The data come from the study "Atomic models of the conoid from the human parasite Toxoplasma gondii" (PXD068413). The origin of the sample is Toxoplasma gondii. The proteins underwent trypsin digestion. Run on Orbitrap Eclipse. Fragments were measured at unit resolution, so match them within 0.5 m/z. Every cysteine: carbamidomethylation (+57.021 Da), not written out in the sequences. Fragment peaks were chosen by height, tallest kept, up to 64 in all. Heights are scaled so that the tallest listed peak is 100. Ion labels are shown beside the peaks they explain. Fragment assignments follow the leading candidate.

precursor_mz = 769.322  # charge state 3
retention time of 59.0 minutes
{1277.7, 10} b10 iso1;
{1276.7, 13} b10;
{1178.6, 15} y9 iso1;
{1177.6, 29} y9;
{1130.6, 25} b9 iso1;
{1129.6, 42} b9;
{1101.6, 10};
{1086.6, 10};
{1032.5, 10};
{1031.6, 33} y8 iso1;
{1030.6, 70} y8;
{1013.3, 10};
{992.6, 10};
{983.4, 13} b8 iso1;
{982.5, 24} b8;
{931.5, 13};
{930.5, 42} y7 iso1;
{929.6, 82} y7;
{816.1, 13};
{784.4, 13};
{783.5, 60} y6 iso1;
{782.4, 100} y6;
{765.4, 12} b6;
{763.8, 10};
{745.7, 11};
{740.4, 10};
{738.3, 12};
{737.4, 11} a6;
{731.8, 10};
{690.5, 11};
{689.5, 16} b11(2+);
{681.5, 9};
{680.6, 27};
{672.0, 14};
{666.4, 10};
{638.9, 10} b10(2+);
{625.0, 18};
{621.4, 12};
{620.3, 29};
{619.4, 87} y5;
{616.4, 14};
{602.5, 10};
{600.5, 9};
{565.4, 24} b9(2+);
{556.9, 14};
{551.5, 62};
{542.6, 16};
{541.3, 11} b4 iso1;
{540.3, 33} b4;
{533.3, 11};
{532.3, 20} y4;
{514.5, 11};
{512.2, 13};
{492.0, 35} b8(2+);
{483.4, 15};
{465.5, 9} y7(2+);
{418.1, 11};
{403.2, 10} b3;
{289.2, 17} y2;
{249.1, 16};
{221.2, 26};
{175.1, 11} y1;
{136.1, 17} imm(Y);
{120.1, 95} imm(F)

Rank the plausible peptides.
CNQHPQCGFFTFYSNENR
ID confidence: 0.99
Alternatives: n/a

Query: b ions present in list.
b3, b4, b6, b8, b9, b10 and b11.

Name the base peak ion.
The peak at m/z 782.4 belongs to y6, i.e. the last 6 residues (YSNENR), charge 1+.